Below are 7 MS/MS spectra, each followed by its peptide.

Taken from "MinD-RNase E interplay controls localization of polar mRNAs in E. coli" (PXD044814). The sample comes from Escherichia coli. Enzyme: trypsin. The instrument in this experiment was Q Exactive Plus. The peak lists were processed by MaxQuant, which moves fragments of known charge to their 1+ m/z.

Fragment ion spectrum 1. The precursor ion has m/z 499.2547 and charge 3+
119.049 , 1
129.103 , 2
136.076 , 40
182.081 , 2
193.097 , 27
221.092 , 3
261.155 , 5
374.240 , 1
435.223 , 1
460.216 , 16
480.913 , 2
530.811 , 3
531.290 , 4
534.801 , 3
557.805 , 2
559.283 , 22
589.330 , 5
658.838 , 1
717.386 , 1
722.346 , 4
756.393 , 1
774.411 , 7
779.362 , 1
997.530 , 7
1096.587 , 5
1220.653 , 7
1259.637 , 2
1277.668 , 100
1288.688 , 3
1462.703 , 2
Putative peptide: RSSEVYGQTNIGGK (very strong, 99%)
Labelled peaks: 129.103 -> y1-H2O+, 136.076 -> imm. Y, 261.155 -> y3+, 374.240 -> y4+, 460.216 -> b4+, 531.290 -> a5+, 559.283 -> b5+, 589.330 -> y6+, 717.386 -> y7+, 722.346 -> b6+, 756.393 -> y8-H2O+, 774.411 -> y8+, 779.362 -> b7+

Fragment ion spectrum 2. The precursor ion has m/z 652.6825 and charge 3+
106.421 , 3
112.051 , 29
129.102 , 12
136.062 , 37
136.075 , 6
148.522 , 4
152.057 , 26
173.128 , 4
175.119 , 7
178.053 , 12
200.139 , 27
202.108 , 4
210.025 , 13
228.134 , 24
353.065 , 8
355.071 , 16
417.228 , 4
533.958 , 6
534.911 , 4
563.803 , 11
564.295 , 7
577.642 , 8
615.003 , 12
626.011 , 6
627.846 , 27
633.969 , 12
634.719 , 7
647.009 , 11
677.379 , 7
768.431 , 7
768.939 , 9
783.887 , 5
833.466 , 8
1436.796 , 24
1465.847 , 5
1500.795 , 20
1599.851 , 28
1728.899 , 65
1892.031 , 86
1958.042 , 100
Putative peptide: NLEVM(ox)VKGPGPGRESTIR (strong, 90%)
Labelled peaks: 175.119 -> y1+, 200.139 -> a2+, 228.134 -> b2+, 533.958 -> y15+++, 563.803 -> y11++, 627.846 -> y12++, 647.009 -> p-NH3+++, 677.379 -> y13++, 1436.796 -> y14-CH4SO+, 1500.795 -> y14+, 1599.851 -> y15+, 1728.899 -> y16+

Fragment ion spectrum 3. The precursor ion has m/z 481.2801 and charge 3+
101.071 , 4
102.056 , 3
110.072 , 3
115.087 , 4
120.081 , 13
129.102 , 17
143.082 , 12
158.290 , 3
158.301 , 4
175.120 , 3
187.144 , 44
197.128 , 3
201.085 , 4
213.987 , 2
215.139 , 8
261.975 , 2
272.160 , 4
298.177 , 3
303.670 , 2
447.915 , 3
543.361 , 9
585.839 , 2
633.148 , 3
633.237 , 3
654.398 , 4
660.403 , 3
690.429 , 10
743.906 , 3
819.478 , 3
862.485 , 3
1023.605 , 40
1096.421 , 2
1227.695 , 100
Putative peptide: TIGFPTANVPLRR (strong, 90%)
Labelled peaks: 120.081 -> imm. F, 175.120 -> y1+, 187.144 -> a2+, 197.128 -> b2-H2O+, 215.139 -> b2+, 272.160 -> b3+, 585.839 -> y10++, 1023.605 -> y9+, 1227.695 -> y11+

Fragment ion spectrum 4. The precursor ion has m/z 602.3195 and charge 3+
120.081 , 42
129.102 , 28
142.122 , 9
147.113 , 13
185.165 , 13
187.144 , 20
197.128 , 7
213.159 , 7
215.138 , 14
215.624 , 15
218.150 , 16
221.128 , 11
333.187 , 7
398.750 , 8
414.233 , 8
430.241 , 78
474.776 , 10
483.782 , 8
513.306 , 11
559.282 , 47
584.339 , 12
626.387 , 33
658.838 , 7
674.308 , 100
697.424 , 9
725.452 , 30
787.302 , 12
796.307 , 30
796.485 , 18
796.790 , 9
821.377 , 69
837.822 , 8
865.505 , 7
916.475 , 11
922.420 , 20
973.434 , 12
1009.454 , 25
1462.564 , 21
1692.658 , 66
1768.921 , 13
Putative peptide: LVKGEVVASTFDEPASR (very strong, 99%)
Labelled peaks: 120.081 -> imm. F, 185.165 -> a2+, 213.159 -> b2+, 215.624 -> y4++, 333.187 -> y3+, 398.750 -> b8++, 414.233 -> internal VKGE, 430.241 -> y4+, 483.782 -> b10-H2O++, 559.282 -> y5+, 626.387 -> b6+, 674.308 -> y6+, 725.452 -> b7+, 796.485 -> b8+, 821.377 -> y7+, 865.505 -> b9-H2O+, 922.420 -> y8+, 1009.454 -> y9+

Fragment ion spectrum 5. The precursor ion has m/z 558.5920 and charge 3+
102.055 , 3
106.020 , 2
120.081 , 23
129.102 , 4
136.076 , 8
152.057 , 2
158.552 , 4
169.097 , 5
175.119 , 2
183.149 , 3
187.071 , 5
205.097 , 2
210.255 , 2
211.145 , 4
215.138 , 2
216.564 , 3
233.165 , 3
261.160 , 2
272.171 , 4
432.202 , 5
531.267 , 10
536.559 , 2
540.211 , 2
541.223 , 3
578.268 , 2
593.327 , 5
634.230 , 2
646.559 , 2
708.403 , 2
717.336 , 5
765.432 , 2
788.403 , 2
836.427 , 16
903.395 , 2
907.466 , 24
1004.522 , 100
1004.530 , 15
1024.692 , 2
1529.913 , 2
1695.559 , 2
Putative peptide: EIAYFFGEGEVC(cam)PR (strong, 90%)
Labelled peaks: 102.055 -> a1+, 120.081 -> imm. F, 136.076 -> imm. Y, 175.119 -> y1+, 215.138 -> a2+, 272.171 -> y2+, 432.202 -> y3+, 531.267 -> y4+, 717.336 -> y6+, 903.395 -> y8+

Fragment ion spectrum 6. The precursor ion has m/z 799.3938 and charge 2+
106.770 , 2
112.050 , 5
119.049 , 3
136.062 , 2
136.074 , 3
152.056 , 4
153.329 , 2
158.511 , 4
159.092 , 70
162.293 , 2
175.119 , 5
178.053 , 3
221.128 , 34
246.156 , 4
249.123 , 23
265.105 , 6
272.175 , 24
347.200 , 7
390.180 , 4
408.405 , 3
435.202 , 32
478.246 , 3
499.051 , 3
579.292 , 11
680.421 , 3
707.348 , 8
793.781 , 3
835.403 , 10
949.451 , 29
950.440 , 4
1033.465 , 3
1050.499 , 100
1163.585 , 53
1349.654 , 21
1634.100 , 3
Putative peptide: TFWITNQQTMTAR (very strong, 99%)
Labelled peaks: 159.092 -> imm. W, 175.119 -> y1+, 221.128 -> a2+, 246.156 -> y2+, 249.123 -> b2+, 347.200 -> y3+, 435.202 -> b3+, 478.246 -> y4+, 579.292 -> y5+, 707.348 -> y6+, 835.403 -> y7+, 949.451 -> y8+, 1033.465 -> y9-NH3+, 1050.499 -> y9+, 1163.585 -> y10+, 1349.654 -> y11+

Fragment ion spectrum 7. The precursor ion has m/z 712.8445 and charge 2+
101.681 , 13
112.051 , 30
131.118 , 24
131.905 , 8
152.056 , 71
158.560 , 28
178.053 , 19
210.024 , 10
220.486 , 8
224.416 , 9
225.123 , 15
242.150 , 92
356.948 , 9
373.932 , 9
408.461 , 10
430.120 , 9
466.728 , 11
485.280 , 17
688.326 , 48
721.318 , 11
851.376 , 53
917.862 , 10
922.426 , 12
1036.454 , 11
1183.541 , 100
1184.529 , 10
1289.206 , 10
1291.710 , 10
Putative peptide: LQFNAYTDNNPK (strong, 90%)
Labelled peaks: 225.123 -> b2-NH3+, 242.150 -> b2+, 688.326 -> y6+, 922.426 -> y8+, 1183.541 -> y10+